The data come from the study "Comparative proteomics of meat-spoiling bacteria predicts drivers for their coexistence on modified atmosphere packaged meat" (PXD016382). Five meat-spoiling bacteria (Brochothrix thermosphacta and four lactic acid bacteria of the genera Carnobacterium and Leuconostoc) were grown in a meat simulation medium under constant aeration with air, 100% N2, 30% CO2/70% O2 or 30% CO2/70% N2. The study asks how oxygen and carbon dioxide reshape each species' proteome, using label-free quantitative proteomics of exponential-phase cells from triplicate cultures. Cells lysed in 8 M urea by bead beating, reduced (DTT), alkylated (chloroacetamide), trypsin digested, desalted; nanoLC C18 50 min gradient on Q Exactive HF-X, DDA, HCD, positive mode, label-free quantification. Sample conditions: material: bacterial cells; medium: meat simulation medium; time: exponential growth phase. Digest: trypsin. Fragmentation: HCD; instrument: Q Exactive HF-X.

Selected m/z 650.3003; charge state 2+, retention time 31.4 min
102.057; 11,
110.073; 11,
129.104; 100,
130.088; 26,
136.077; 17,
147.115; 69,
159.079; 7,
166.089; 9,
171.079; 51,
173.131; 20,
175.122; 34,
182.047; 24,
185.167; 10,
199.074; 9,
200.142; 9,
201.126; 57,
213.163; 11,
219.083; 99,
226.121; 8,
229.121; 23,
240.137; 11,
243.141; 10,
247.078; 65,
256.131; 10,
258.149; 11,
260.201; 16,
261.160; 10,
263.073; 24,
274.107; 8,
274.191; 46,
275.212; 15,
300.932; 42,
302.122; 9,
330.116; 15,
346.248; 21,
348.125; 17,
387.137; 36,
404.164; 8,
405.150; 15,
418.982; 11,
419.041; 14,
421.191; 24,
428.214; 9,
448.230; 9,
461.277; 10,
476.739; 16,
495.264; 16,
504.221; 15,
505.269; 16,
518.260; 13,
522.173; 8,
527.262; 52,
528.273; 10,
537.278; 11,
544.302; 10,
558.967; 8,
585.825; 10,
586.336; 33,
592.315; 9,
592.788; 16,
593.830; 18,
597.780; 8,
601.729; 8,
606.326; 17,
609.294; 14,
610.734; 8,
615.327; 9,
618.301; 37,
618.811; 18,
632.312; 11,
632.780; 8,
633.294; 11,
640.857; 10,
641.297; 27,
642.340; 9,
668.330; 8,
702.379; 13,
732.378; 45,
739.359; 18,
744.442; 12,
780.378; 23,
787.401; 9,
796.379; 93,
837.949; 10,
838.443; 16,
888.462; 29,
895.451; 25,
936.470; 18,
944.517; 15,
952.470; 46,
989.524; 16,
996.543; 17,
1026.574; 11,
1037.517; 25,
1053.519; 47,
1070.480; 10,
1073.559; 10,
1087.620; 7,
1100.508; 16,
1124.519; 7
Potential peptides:
  DMTGVGM(+15.99)MDAKK, 65%
  DMTGVGMM(+15.99)DAKK, 30%
These differ only in where the modification sits.
Protein: Elongation factor Ts (tsf, A0AAW8RBL8) | Species: Carnobacterium divergens | Precursor neutral mass: 1298.586 Da
Peaks accounted for (top candidate): 129.104 -> y1-H2O | 130.088 -> y1-NH3 | 147.115 -> y1 | 219.083 -> a2 | 240.137 -> int TGV-H2O | 247.078 -> b2 | 258.149 -> int TGV | 275.212 -> y2 | 330.116 -> b3-H2O | 346.248 -> y3 | 348.125 -> b3 | 387.137 -> b4-H2O | 405.150 -> b4 | 448.230 -> y8²⁺ | 461.277 -> y4 | 476.739 -> y9²⁺ | 495.264 -> y10-CH4SO²⁺ | 504.221 -> b5 | 518.260 -> y10-H2O²⁺ | 527.262 -> y10²⁺ | 592.315 -> y5 | 592.788 -> y11²⁺ | 618.301 -> precursor-CH4SO²⁺ | 641.297 -> precursor-H2O²⁺ | 732.378 -> y7-CH4SO | 739.359 -> y6 | 796.379 -> y7 | 895.451 -> y8 | 952.470 -> y9 | 989.524 -> y10-CH4SO | 1053.519 -> y10